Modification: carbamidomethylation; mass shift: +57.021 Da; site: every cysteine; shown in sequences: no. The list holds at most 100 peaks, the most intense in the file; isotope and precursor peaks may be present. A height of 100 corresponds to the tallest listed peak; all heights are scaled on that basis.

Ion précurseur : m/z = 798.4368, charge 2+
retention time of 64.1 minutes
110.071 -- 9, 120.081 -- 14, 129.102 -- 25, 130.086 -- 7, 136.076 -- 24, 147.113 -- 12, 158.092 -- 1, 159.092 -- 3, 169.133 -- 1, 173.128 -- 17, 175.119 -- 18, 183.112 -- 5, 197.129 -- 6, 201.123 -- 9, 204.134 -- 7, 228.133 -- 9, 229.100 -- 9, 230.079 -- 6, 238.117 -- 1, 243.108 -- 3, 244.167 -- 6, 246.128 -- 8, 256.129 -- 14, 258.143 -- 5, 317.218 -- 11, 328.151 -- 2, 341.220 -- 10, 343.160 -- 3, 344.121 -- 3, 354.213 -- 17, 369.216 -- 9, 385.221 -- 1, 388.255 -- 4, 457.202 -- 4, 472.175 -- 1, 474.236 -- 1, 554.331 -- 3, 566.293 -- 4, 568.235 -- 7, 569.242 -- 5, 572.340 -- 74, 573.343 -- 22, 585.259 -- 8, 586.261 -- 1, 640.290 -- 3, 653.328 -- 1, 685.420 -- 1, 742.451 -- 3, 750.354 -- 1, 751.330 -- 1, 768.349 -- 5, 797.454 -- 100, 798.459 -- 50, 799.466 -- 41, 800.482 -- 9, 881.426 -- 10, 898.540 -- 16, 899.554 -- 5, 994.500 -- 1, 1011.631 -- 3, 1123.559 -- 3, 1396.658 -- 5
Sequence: LNDNQLVGGIPSALGK (confidence 0.90)
Modifications: none
Cleavages seen: 12 of 15
Precursor neutral mass: 1594.859 Da
Assignments: 147.113 [y1+], 204.134 [y2+], 317.218 [y3+], 388.255 [y4+], 572.340 [y6+], 685.420 [y7+], 742.451 [y8+], 898.540 [y10+], 1011.631 [y11+], 228.133 [b2+], 343.160 [b3+], 457.202 [b4+], 585.259 [b5+], 129.102 [y1-H2O+], 130.086 [y1-NH3+], 554.331 [y6-H2O+], 568.235 [b5-NH3+], 238.117 [int. PSA-H2O], 256.129 [int. PSA], 341.220 [int. QLV], 344.121 [int. NDN], 472.175 [int. NDNQ], 569.242 [b5-NH3+ iso1], 573.343 [y6+ iso1], 586.261 [b5+ iso1]

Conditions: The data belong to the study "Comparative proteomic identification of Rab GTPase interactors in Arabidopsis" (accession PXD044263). In terms of species, the sample is from Arabidopsis thaliana. Recorded for this sample: strain: Col-0; material: roots; treatment: naphthyl acetic acid; dose: 5 µM; time: 3 days after treatment (17 days growth); medium: 0.3x Murashige and Skoog, 1% sucrose, liquid; extract: anti-GFP co-immunoprecipitation of crosslinked microsomes. Digestion: trypsin. Instrument of acquisition: Q Exactive.